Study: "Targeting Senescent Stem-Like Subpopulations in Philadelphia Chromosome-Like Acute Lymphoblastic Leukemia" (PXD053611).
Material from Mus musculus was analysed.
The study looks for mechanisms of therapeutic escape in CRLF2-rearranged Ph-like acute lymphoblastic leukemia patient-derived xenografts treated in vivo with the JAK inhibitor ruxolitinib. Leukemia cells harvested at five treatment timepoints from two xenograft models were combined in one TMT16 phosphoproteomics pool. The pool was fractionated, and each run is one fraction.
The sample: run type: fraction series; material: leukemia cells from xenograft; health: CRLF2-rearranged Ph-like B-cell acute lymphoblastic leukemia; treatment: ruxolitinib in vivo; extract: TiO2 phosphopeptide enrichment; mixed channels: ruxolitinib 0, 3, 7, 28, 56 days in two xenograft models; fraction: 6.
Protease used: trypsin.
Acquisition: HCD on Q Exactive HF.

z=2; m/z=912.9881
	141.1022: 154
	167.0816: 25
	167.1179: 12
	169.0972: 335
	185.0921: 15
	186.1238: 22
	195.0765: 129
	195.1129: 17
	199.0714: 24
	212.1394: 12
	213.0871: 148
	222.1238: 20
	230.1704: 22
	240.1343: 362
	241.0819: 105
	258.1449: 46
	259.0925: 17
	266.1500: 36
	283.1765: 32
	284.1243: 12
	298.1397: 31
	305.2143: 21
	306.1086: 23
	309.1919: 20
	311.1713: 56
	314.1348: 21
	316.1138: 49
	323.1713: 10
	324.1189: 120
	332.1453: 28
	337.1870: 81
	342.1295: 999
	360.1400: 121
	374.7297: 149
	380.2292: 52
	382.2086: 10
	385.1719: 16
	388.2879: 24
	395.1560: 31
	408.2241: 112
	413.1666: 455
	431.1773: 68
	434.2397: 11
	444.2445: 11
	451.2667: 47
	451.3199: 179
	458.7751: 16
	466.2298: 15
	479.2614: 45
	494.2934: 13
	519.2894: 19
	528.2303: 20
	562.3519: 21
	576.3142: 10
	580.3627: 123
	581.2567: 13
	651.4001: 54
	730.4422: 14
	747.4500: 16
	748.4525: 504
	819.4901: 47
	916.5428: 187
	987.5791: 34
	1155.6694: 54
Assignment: [Acetyl]-SETAPAAPAAPAPAEK[TMTpro]
Assignment confidence: near certain, 99%
Formula: C74[13C]7H130N18[15N]2O27 | Theoretical neutral mass: 1823.9590 Da | Error: +1.5 ppm | Cleavages seen: 12 of 15 | From protein: Histone H1.4 (H1-4, P43274) | Taxon: Mus musculus | Precursor neutral mass: 1823.962 Da
Annotation:
mz,ion
342.1295,b(3)-H2O
748.4525,y(4)
413.1666,b(4)-H2O
240.1343,internal APA
169.0972,internal AP
916.5428,y(6)
451.3199,y(1)
141.1022,internal AP-CO
580.3627,y(2)
360.1400,b(3)
408.2241,internal PAAPA
241.0819,b(2)-H2O
337.1870,internal PAAP
431.1773,b(4)
311.1713,internal APAA
1155.6694,y(9)
651.4001,y(3)
819.4901,y(5)
479.2614,internal PAAPAA
266.1500,internal PAP
987.5791,y(7)
298.1397,internal PAE
332.1453,a(3)
562.3519,y(2)-H2O
305.2143,cleaved tag
528.2303,b(5)
259.0925,b(2)
466.2298,internal PAPAE
730.4422,y(4)-H2O
581.2567,b(6)-H2O